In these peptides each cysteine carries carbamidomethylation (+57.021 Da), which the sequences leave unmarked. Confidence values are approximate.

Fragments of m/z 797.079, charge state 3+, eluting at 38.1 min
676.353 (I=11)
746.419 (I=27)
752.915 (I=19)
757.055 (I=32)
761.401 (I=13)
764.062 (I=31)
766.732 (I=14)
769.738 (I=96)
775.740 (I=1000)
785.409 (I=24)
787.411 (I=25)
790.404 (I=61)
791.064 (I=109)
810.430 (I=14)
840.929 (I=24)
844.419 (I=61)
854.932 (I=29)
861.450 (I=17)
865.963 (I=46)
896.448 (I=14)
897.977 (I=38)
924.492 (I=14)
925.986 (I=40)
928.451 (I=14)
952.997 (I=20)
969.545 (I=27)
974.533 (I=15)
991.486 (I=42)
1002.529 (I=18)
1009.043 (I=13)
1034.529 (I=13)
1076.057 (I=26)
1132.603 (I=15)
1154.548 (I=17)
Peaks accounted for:
mz,ion
676.353,b10^2
790.404,b12^2
810.430,y6
840.929,y13-17^2
854.932,b13^2
861.450,y7-64
897.977,y14^2
928.451,b14^2
974.533,y8-64
1034.529,b16^2
Top hit: QYFRPEFLNRLDEM[Oxidation]IVFR (prob. 0.90)
Modified residues: oxidation on M14; Monoisotopic mass: 2388.2049 Da; Matched intensity: 12%; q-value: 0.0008; Measured neutral mass: 2388.215 Da

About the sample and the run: The sample originates from Arabidopsis thaliana. Sample details: material: rosette leaf, StrepTactin affinity eluate. Digested with trypsin. MS used: Q Exactive.